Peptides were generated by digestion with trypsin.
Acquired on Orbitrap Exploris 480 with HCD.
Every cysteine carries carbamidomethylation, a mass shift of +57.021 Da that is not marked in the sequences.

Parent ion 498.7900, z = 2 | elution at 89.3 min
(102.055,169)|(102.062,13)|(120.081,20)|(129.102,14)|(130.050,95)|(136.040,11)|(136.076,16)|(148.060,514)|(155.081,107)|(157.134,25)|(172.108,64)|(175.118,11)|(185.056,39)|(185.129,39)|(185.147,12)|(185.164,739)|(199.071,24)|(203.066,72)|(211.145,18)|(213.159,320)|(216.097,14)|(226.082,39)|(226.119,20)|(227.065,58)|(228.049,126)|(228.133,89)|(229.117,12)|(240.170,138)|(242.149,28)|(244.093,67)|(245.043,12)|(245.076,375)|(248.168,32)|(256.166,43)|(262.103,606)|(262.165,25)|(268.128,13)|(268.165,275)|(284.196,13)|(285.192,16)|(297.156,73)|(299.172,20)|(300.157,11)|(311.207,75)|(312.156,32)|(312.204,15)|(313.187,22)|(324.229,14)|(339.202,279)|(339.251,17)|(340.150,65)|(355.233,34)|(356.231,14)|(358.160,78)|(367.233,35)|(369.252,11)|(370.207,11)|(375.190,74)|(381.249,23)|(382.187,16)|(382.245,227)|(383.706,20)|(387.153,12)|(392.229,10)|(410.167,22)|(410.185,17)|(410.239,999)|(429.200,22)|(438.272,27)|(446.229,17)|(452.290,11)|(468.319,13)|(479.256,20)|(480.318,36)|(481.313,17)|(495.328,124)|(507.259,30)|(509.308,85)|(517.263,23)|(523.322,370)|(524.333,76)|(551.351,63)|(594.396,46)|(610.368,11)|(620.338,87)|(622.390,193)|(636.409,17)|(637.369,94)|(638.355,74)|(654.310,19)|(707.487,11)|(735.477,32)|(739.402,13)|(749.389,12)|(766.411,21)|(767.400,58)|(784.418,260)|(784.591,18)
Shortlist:
1) VLPGIAAINE: 0.99
Calculated monoisotopic mass: 995.5651 Da | Error: +0.3 ppm | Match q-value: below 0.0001
Annotated peaks:
410.239: PGIAA internal
185.164: a(2)
262.103: y(2)
148.060: y(1)
245.076: y(2)-NH3
523.322: PGIAAI internal
213.159: b(2)
339.202: PGIA internal
268.165: LPG internal
784.418: y(8)
622.390: b(7)
102.055: imm E
155.081: PG internal
130.050: y(1)-H2O
228.133: IN internal
358.160: y(3)-NH3
375.190: y(3)
244.093: y(2)-H2O
551.351: b(6)
767.400: y(8)-NH3
594.396: a(7)
256.166: IAA internal
185.129: IA internal
480.318: b(5)
367.233: b(4)
735.477: b(8)
242.149: GIA internal
157.134: IA-CO internal
517.263: y(5)
381.249: LPGI internal
313.187: GIAA internal
429.200: y(4)-NH3
766.411: y(8)-H2O
299.172: AIN internal
211.145: LP internal
369.252: IAAI internal
370.207: AAIN internal